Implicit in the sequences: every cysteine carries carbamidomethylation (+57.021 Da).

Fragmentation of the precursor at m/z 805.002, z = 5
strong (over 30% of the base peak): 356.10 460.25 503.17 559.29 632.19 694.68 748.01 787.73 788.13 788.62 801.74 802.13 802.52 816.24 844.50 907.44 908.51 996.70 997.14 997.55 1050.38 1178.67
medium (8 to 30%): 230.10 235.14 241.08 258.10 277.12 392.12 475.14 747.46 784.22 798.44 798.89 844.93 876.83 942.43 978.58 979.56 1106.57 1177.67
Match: QEDFELLCPDGTRKPVKDFASCHLAQAPNHVVVSR, possible, 60%
Peak assignments:
230.10: a2
241.08: b2-NH3
258.10: b2
460.25: y4
559.29: y5
801.74: precursor-H2O^5
907.44: y8
908.51: y8 13C
978.58: y9
1106.57: y10
1177.67: y11

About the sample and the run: Source organism: Mus musculus. Digestion of the proteins employed trypsin. Fragment tolerance: 0.5 m/z.